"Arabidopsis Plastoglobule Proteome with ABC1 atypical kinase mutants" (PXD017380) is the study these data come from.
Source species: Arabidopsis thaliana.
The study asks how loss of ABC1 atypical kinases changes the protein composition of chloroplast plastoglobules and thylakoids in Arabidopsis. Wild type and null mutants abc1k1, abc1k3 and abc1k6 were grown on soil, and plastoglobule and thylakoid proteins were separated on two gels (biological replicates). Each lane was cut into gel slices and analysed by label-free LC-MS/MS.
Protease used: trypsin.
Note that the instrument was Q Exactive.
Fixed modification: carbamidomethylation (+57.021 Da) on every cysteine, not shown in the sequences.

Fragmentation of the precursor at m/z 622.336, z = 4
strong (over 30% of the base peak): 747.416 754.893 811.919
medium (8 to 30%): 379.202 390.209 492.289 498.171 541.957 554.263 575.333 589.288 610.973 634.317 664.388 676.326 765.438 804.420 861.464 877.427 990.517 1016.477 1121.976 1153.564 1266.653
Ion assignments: 589.288 = y6+, 877.427 = y8+, 990.517 = y9+, 1153.564 = y10+, 1266.653 = y11+, 754.893 = y14++, 811.919 = y15++, 861.464 = y16++, 379.202 = b3+, 492.289 = b4+, 664.388 = b6+, 765.438 = b7+, 575.333 = b5-H2O+, 747.416 = b7-H2O+
Match: HQLITATVNGGKLYICKAQAGDK
Confidence: 99%
Not ruled out: none found
Formula: C108H180N32O33S | Calculated monoisotopic mass: 2485.3111 Da | Residues the ladder does not order: H1-L3, T5-A6, G10-K12, C16-K17, A18-K23